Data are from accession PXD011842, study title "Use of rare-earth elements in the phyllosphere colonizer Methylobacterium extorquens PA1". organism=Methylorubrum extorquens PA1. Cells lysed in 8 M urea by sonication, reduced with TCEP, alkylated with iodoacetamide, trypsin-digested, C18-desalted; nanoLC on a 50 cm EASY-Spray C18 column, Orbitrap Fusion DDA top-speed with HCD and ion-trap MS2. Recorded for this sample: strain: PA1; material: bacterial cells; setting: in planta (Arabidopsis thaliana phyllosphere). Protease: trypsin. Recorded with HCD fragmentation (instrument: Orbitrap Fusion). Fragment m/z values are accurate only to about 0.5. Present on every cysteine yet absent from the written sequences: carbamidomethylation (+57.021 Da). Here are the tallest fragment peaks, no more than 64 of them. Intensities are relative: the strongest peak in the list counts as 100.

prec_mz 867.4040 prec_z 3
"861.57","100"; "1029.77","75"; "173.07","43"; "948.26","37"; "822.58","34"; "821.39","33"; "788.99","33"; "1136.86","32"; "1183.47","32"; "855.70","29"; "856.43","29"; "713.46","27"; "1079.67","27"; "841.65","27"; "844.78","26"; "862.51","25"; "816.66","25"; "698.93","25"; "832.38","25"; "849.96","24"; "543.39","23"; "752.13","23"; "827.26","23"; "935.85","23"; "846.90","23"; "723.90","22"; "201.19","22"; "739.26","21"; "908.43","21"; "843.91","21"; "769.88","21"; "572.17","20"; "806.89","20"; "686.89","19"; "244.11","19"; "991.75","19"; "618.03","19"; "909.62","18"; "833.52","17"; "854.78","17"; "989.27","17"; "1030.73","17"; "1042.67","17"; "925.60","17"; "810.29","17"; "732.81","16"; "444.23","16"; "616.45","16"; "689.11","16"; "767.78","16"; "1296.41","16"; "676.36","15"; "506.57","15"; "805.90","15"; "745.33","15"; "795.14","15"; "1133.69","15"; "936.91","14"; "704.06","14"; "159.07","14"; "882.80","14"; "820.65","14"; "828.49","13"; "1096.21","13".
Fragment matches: 861.57 [precursor-18(3+)], 1029.77 [y(17)(2+)], 173.07 [a(2)], 948.26 [y(16)(2+)], 821.39 [y(7)], 1136.86 [y(19)(2+)], 543.39 [b(5)], 846.90 [b(14)(2+)], 201.19 [b(2)], 908.43 [y(8)], 686.89 [y(17)(3+)], 444.23 [b(4)], 1296.41 [y(11)], 159.07 [imm W]
Best candidate: SLQDVYLDELKDSWSANDQM[Oxidation]AR (probable)
Calculated mass: 2599.1860 Da; Cleavages seen: 8 of 21; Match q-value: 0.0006; Residues whose order the peaks leave open: S1-L2, L7-K11, D12-W14, A16-R22